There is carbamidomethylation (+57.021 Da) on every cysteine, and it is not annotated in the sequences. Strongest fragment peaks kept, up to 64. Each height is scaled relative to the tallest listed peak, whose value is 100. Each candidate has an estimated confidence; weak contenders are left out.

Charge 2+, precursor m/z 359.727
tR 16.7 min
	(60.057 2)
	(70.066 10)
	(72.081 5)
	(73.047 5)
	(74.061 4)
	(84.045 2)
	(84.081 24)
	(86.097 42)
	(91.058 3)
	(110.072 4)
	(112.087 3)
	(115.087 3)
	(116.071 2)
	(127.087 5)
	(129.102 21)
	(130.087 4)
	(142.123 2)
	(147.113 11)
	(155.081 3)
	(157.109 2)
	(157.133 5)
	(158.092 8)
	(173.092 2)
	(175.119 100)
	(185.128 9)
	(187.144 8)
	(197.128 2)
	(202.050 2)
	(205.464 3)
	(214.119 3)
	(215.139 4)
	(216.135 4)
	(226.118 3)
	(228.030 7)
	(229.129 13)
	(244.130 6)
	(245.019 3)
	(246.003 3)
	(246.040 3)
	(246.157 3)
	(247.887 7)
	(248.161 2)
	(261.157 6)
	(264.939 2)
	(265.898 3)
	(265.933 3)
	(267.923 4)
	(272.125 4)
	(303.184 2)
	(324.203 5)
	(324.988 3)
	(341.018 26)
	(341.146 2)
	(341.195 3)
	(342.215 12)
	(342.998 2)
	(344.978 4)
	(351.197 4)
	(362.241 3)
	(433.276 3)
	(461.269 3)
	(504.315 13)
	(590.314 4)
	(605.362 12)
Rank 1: ITAASKK
Certainty: 95%
Modifications: none
Calculated mass: 717.4385 Da
Share of listed intensity explained: 34%
Species: Homo sapiens
Residues whose order the peaks leave open: S5-K6
Labelled peaks: y1 147.113, y3 362.241, y4 433.276, y5 504.315, y6 605.362, y6^2 303.184, b2 215.139, y1-H2O 129.102, y1-NH3 130.087, b2-H2O 197.128, a2 187.144, internal TAA-H2O 226.118, internal TAA 244.130, imm(T) 74.061, imm(K-NH3) 84.081, imm(L/I) 86.097

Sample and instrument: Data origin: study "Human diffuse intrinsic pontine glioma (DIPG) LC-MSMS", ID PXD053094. Species of origin: Homo sapiens. The sample: material: anti-Flag immunoprecipitate from whole-cell lysate; extract: Flag affinity pull-down, SDS-PAGE gel bands. The proteins were cleaved with trypsin. Data were collected with HCD fragmentation on Q Exactive HF.